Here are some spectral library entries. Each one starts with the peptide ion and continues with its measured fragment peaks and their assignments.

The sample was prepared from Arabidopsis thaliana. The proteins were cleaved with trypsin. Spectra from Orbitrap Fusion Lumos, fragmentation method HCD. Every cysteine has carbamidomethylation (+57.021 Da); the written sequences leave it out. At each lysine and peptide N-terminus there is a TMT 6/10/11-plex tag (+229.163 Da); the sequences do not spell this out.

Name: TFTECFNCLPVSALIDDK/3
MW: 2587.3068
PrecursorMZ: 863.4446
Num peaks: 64
120.081 30 imm. F
133.043 17 imm. C(cam)
159.092 23
169.133 25 internal-PV-CO
175.119 13
178.307 33
178.317 11
197.128 13 internal-PV
227.103 21
230.170 44 intact tag
248.181 14
266.150 12 internal-PVS-H2O
284.160 11 internal-PVS
313.244 18
337.187 11
376.276 100 y1
430.287 14
491.303 35 y2
562.356 43
579.335 13 b3
599.775 32
606.330 58 y3
609.316 12
645.279 56
655.398 19
661.425 12
685.363 14
692.925 10
708.377 44 b4
719.414 53 y4
727.383 27
761.415 14
772.398 18
777.399 15
809.472 14
810.360 10
832.499 33 y5
849.456 9
850.390 12 b5-H2O
868.409 54 b5
871.465 11
876.447 9
880.545 9
903.539 15 y6
908.541 19
942.502 11
950.478 13
977.491 10
990.568 31 y7
1015.477 26 b6
1071.545 13
1104.544 12
1122.553 18
1129.520 29 b7
1163.570 13
1170.611 12
1186.689 65 y9
1198.541 34
1261.556 15 a8
1289.550 37 b8
1306.674 12
1311.618 12
1402.633 26 b9
1957.806 11
Conf.: 99%

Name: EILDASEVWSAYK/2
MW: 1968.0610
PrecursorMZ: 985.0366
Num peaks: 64
120.081 10
136.076 13 imm. Y
138.055 8
173.150 9
175.119 10
175.157 12
176.160 16
178.308 100
178.318 16
204.086 8
230.170 100 intact tag
287.192 9
331.219 14 a1
359.213 54 b1
372.283 9
376.277 58 y1
400.277 8
416.251 8
444.303 9 a2
447.314 14
472.298 47 b2
474.233 11
503.283 11
513.362 9
539.340 32 y2
546.382 8
585.382 21 b3
610.378 25 y3
641.420 27
697.411 28 y4
700.410 76 b4
729.377 11
746.383 8
747.386 10
771.447 14 b5
842.462 14
853.486 14
858.478 16 b6
883.491 41 y5
913.500 27
949.512 9
949.844 14
959.522 9 a7
969.511 8 b7-H2O
976.031 7 p-H2O^2
982.557 17 y6
987.522 42 b7
1086.589 44 b8
1108.626 7
1111.596 12 y7
1117.546 19
1198.632 13 y8
1269.668 21 y9
1272.671 10 b9
1329.627 28
1336.685 12
1359.716 10
1384.699 17 y10
1497.783 18 y11
1570.783 9
1611.850 9
1810.952 9
1811.946 21
1812.925 17
Conf.: 99%

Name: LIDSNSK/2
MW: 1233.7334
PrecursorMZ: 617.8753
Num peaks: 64
110.071 6
119.962 3
158.045 3
173.150 5
175.119 6
175.157 4
178.305 7
178.315 9
186.153 3
222.158 3
230.171 86 intact tag
241.082 3
245.077 4
248.181 3
259.093 4
273.072 6
315.260 18 a1
343.255 38 b1
344.214 5
376.277 26 y1
402.115 5
428.345 4 a2
433.299 4
449.783 3
450.285 12
456.340 16 b2
463.309 22 y2
489.360 5
514.320 3
515.833 8
571.367 47 b3
576.394 10
577.352 7 y3
587.866 5
608.392 15
608.887 15
609.369 6
658.399 5 b4
664.385 45 y4
705.436 5
744.442 8 a5
745.443 8
772.441 7 b5
779.412 29 y5
791.522 5
809.392 4
859.477 5 b6
876.539 5
877.485 7
890.593 5
892.496 30 y6
922.484 3
1004.633 10
1005.581 14
1059.602 5
1060.601 8
1061.646 11
1062.617 7
1063.603 5
1076.623 17
1077.623 43
1078.670 30
1079.671 100
1080.644 35
Conf.: 99%